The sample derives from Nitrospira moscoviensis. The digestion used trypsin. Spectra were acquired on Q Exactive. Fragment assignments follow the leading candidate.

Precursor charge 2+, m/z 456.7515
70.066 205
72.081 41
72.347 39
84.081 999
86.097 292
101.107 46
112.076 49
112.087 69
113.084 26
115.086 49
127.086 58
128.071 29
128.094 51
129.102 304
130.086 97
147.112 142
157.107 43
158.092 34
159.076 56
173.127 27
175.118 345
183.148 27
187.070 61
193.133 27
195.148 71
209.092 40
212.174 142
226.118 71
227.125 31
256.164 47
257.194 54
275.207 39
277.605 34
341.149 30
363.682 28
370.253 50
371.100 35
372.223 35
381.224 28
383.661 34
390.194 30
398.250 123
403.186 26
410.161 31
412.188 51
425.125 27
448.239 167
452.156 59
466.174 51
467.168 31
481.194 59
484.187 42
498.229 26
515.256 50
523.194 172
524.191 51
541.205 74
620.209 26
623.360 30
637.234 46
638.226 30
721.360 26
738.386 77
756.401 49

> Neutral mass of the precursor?
Mass (neutral) 911.488 Da, computed as (m/z − 1.00728) × 2.

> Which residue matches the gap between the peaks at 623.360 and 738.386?
The separation is 115.026, consistent with aspartate (D) at residue mass 115.027.

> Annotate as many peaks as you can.
- immonium P, 70.066
- immonium L/I, 86.097
- immonium R-NH3, 112.087
- y1-H2O, 157.107
- y1-NH3, 158.092
- y1, 175.118
- a4, 370.253
- b4-NH3, 381.224
- b4, 398.250
- parent-NH3^2, 448.239
- y4-NH3, 498.229
- y4, 515.256
- b6, 623.360
- b7-NH3, 721.360
- b7, 738.386
- y7, 756.401

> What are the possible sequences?
RGALPQDR
Probability correct: 0.99
Also possible: n/a